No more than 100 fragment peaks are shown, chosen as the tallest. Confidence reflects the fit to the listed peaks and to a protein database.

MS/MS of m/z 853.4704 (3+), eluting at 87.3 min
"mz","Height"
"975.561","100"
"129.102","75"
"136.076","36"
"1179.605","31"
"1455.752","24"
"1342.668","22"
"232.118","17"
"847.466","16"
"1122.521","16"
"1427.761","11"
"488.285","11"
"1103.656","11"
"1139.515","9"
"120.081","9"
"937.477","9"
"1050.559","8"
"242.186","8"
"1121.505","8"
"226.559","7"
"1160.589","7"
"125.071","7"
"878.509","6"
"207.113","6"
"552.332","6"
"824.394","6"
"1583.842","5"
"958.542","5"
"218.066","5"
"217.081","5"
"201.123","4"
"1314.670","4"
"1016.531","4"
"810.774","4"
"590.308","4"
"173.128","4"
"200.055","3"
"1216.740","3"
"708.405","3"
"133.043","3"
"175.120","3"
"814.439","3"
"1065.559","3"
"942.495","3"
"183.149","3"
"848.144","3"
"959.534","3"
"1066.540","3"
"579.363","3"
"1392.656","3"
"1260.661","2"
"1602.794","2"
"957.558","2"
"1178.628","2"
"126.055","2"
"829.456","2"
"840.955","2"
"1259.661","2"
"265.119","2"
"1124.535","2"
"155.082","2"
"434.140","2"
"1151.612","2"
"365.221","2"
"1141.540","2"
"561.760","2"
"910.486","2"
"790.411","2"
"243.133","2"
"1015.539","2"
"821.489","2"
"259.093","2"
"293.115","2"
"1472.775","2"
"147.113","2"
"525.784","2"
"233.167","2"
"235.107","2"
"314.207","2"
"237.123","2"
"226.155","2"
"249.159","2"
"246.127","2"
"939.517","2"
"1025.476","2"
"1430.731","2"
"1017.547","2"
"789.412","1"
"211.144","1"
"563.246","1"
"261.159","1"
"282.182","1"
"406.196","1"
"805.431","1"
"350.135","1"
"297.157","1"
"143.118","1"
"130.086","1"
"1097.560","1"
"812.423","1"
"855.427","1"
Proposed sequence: FLERYDLLEYLKPGIELYRK (99%)
Chemical formula: C122H188N28O32; Calculated monoisotopic mass: 2557.3944 Da; Error: -2.0 ppm; Source protein: Transcriptional regulator with HTH domain and aminotransferase domain (Ferpe_0343, H9UAE1); Precursor neutral mass: 2557.389 Da
Labelled peaks: y8 975.561; y1-H2O 129.102; immonium Y 136.076; b9 1179.605; b11 1455.752; b10 1342.668; precursor-H2O^3 847.466; a11 1427.761; y8^2 488.285; y9 1103.656; immonium F 120.081; b7 937.477; b8 1050.559; int(LK) 242.186; y7 878.509; y9^2 552.332; b6 824.394; b12 1583.842; y8-NH3 958.542; a10 1314.670; b9^2 590.308; y10 1216.740; y5 708.405; y4 579.363; y8-H2O 957.558; b13^2 840.955; int(EY-CO) 265.119; int(PG) 155.082; a9 1151.612; int(LE) 243.133; y6 821.489; int(EY) 293.115; y1 147.113; b8^2 525.784; a2 233.167; int(KP) 226.155; b2 261.159; int(LEY) 406.196; y1-NH3 130.086

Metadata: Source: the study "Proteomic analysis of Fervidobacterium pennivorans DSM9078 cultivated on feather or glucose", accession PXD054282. Sample source (organism): Fervidobacterium pennivorans DSM 9078. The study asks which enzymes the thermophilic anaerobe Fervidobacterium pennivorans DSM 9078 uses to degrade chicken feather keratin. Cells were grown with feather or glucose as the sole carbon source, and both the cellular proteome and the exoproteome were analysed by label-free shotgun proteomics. Conditions of this sample: strain: DSM 9078; genome: CP003260. The peptides come from proteins digested with trypsin. Data were collected on Orbitrap Exploris 480.